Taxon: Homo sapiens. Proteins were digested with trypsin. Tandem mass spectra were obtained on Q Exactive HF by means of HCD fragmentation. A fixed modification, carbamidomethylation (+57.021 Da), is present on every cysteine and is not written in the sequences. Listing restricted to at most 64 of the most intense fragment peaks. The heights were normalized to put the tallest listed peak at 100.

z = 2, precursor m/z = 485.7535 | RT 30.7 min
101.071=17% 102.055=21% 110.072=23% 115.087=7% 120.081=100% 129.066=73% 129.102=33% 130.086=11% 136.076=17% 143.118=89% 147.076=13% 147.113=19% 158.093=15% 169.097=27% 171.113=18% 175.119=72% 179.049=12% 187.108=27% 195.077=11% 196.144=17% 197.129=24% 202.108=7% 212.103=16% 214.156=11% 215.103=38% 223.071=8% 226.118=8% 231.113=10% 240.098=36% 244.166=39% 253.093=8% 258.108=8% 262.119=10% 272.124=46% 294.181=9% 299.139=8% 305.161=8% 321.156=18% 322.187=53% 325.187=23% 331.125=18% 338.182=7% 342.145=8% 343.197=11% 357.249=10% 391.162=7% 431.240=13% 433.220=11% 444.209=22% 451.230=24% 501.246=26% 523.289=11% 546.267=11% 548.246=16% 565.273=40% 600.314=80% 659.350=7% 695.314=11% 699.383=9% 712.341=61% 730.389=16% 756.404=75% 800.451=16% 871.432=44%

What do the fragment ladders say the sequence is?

A precursor at m/z 485.7535 with charge 2+ means a neutral mass of 969.492 Da.

y series read C-terminus first; origin at water plus a proton (19.018):
y1 175.119: +156.101 = R
y2 338.182: +163.063 = Y
y3 501.246: +163.064 = Y
y4 600.314: +99.068 = V
y5 699.383: +99.069 = V
y6 756.404: +57.021 = G
y7 871.432: +115.028 = D
Between the last y ion and the whole peptide (MH+): 99.07 = V

b fragments, read from the N-terminus, starting with one proton (1.007):
b2 215.103: +214.096 = a gap that fits D + V (order open)
b3 272.124: +57.021 = G

VDGVVYYR matches; calculated mass 969.492 Da.

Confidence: 0.99
Annotation: imm. Y at 136.076 | y1-NH3+ at 158.093 | y1+ at 175.119 | a2+ at 187.108 | b2+ at 215.103 | b3+ at 272.124 | y2-NH3+ at 321.156 | y2+ at 338.182 | y3+ at 501.246 | y4+ at 600.314 | y5+ at 699.383 | y6+ at 756.404 | y7+ at 871.432